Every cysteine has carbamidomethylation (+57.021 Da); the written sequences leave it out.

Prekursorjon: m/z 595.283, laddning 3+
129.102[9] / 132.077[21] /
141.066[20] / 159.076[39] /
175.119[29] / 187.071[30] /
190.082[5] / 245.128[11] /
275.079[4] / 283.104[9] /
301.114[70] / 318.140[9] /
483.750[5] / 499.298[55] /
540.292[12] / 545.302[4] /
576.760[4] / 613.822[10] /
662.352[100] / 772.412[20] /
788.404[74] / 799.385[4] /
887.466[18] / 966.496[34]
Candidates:
1. GENCPFIGHCLPGAVR: 99%
Mods: only the fixed ones | Chemical formula: C76H118N24O22S2 | Bonds covered: 9 of 15 | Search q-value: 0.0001 | Observed mass: 1782.827 Da
Explained peaks:
  159.076 a2
  175.119 y1
  187.071 b2
  245.128 int(PF)
  275.079 int(NC)
  283.104 b3-18
  301.114 b3
  483.750 y9^2
  499.298 y5
  540.292 y10^2
  613.822 y11^2
  662.352 y12^2
  772.412 y7
  799.385 y14^2
  966.496 y9

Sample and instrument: Source organism: Pseudomonas putida KT2440. Conditions of this sample: strain: PaW85 (KT2440 isogenic); material: whole cells; genotype: truA deletion; medium: M9 glucose + casamino acids; time: mid-log phase. Protein cleavage by trypsin. Instrument: LTQ Orbitrap XL.